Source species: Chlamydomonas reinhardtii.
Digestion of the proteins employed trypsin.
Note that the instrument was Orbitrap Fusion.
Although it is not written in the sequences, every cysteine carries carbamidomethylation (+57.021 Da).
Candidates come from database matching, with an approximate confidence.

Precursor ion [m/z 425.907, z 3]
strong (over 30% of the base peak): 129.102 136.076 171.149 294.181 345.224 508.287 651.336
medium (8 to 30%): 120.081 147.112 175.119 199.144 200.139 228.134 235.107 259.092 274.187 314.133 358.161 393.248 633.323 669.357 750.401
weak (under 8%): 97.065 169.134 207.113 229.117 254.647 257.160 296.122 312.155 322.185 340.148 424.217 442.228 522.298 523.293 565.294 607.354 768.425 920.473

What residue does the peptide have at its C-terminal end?
Arginine (R).

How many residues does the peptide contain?
Length: 11 residues.

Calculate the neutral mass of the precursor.
1274.699 Da, obtained as 3 × (m/z − 1.00728).

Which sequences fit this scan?
NLKPDTVYAVR
Certainty: 0.99

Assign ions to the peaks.
imm. Y = 136.076; y1 = 175.119; a2 = 200.139; internal YA-CO = 207.113; b2 = 228.134; internal YA = 235.107; y4 2+ = 254.647; y2-NH3 = 257.160; y2 = 274.187; internal PDT-H2O = 296.122; internal PDT = 314.133; y3 = 345.224; internal KPDT = 442.228; y4 = 508.287; y5 = 607.354; b6 = 669.357; b7 = 768.425; y8 = 920.473

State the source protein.
Alpha-2-macroglobulin domain-containing protein (CHLRE_16g677205v5, A0A2K3CVV5), residues 278 to 288; the same sequence is also encoded elsewhere (other genes: 1).

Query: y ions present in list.
y1, y2, y3, y4, y5 and y8.

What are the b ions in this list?
b2, b6 and b7.